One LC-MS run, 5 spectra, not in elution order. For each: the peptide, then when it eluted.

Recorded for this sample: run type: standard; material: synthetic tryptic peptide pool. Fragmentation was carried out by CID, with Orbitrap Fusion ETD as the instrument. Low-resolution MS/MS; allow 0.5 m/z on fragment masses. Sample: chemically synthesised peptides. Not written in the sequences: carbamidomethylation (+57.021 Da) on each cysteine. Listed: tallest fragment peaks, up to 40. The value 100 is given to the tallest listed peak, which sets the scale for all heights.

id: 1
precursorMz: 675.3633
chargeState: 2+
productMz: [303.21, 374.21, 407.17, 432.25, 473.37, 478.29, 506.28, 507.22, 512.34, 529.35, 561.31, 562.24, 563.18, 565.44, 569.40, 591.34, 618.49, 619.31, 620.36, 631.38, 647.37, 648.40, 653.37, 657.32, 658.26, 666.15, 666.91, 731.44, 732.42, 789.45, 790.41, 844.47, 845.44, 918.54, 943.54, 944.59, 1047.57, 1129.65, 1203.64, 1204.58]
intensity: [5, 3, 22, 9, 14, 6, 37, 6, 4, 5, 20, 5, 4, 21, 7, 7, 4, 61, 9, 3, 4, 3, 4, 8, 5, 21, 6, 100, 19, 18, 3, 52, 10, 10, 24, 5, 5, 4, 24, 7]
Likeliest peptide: GYWVIGLEEGVK - near certain
Peak labels:
y3 303.21
b3 407.17
y4 432.25
a4 478.29
b4 506.28
b4 iso1 507.22
y5 561.31
y5 iso1 562.24
y10²⁺ 565.44
a5 591.34
b5 619.31
b5 iso1 620.36
y6-NH3 657.32
prec-H2O²⁺ 666.15
y7 731.44
y7 iso1 732.42
b7 789.45
b7 iso1 790.41
y8 844.47
y8 iso1 845.44
b8 918.54
y9 943.54
y9 iso1 944.59
b9 1047.57
y10 1129.65
b11 1203.64
b11 iso1 1204.58
Eluted at 48.5 min

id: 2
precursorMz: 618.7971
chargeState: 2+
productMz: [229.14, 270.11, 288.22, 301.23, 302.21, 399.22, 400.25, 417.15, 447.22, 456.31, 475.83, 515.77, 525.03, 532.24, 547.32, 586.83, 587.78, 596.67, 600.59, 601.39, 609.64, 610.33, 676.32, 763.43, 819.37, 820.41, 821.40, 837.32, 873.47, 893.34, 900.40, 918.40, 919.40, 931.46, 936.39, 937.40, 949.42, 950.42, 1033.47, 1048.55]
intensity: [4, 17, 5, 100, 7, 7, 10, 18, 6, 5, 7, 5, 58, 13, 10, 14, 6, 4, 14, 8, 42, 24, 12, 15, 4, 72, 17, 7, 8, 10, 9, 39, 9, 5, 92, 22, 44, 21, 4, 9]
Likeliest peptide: TSVEGSEM[Oxidation]VPGK - near certain
Peak labels:
b3-H2O 270.11
b3 288.22
y3 301.23
b4-H2O 399.22
y4 400.25
b4 417.15
b5-H2O 456.31
y10-H2O²⁺ 515.77
y10²⁺ 525.03
y5 547.32
prec-H2O²⁺ 609.64
y6 676.32
y7 763.43
b8-H2O 819.37
y8 820.41
y8 iso1 821.40
b8 837.32
b9-H2O 918.40
b9-H2O iso1 919.40
y9-H2O 931.46
b9 936.39
b9 iso1 937.40
y9 949.42
y9 iso1 950.42
b10 1033.47
y10 1048.55
Eluted at 18.8 min

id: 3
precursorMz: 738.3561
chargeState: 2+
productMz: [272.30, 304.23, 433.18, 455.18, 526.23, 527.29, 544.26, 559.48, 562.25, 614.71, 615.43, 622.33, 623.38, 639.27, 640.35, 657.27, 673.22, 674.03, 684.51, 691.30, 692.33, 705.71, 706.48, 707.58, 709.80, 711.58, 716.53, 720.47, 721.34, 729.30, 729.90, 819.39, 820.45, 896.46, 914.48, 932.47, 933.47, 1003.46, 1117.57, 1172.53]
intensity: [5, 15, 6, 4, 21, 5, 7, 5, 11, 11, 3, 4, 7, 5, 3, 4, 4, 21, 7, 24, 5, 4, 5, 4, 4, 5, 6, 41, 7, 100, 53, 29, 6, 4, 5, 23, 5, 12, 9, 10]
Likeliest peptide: ETQNALKEEEER - near certain
Peak labels:
y2 304.23
y3 433.18
b4-H2O 455.18
b5-H2O 526.23
y9²⁺ 559.48
y4 562.25
y10²⁺ 623.38
b6-H2O 639.27
b6 657.27
y5-H2O 673.22
y11²⁺ 674.03
y5 691.30
y5 iso1 692.33
prec-H2O²⁺ 729.30
y6 819.39
y6 iso1 820.45
b8-H2O 896.46
y7 932.47
y7 iso1 933.47
y8 1003.46
y9 1117.57
b10 1172.53
Eluted at 17.2 min

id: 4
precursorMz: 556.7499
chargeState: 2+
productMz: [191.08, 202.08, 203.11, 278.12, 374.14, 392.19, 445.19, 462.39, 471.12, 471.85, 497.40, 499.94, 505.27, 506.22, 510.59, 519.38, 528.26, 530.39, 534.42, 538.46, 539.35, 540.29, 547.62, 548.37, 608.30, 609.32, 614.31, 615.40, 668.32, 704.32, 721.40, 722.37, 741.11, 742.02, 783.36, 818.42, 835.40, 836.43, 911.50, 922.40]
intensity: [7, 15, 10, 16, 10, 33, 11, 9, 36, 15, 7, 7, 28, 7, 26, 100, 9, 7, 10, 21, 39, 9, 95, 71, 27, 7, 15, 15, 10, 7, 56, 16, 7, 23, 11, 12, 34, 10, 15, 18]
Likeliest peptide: SNKDYLNSDG - near certain
Peak labels:
y2 191.08
b2 202.08
y3 278.12
y4-H2O 374.14
y4 392.19
b4 445.19
y5 505.27
y5 iso1 506.22
b9²⁺ 519.38
prec-H2O²⁺ 547.62
b5 608.30
b5 iso1 609.32
y6 668.32
b6-NH3 704.32
b6 721.40
b6 iso1 722.37
y7 783.36
b7-NH3 818.42
b7 835.40
b7 iso1 836.43
y8 911.50
b8 922.40
Eluted at 19.8 min

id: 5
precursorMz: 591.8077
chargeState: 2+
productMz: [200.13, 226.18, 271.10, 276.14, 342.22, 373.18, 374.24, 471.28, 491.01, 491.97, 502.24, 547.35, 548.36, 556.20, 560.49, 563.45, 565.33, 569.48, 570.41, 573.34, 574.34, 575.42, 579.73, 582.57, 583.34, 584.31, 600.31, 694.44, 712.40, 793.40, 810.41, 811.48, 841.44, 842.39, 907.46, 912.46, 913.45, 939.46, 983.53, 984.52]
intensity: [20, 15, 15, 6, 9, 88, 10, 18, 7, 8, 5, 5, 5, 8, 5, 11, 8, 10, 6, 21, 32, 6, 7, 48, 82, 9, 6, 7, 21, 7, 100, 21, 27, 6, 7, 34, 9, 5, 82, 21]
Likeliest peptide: AQAAEEPLPKE - near certain
Peak labels:
b2 200.13
b3 271.10
y2 276.14
b4 342.22
y3 373.18
y3 iso1 374.24
b5 471.28
y10-H2O²⁺ 547.35
y10²⁺ 556.20
y5-H2O 565.33
prec-H2O²⁺ 582.57
y5 583.34
y5 iso1 584.31
b6 600.31
y6-H2O 694.44
y6 712.40
b8-NH3 793.40
b8 810.41
b8 iso1 811.48
y7 841.44
y7 iso1 842.39
b9 907.46
y8 912.46
y8 iso1 913.45
y9 983.53
y9 iso1 984.52
Eluted at 22.9 min